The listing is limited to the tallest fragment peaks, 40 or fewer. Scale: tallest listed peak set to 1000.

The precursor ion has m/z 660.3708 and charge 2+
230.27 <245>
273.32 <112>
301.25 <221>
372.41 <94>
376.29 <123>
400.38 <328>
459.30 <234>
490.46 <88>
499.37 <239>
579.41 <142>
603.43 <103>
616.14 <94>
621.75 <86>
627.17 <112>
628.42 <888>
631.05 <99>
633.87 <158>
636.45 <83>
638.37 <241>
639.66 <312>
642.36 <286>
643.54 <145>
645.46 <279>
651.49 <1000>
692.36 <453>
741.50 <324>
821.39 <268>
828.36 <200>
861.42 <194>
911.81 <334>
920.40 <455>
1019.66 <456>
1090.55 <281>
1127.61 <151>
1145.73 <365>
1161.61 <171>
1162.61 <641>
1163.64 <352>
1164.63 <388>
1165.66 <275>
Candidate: (tmt)-AVVEISTSER, firm, 99%
PTMs: a TMT 6/10/11-plex tag on the N-terminus
Elemental formula: C53[13C]4H99N14[15N]O20
Calculated mass: 1318.7295 Da
Bond coverage: 6 of 9
Protein: Inner centromere protein (Incenp, Q9WU62)
Stretches of unproven order: S6-E9
Annotated peaks: 273.32 = a1; 301.25 = b1; 372.41 = a2; 400.38 = b2; 499.37 = b3; 579.41 = y5; 628.42 = b4; 651.49 = prec-18^2+; 692.36 = y6; 741.50 = b5; 821.39 = y7; 920.40 = y8; 1019.66 = y9; 1127.61 = b9-18; 1145.73 = b9

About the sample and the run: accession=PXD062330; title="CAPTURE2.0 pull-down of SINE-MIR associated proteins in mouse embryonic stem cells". Organism of origin: Mus musculus. Sample details: strain: embryonic stem cells; material: cells; extract: CAPTURE2.0 biotin pull-down (biotinylated dCas9 with MIR-targeting sgRNAs). Digest: trypsin. The fragmentation method was CID, and the measurements were made on Orbitrap Eclipse. Expect fragment mass errors of up to 0.5 m/z.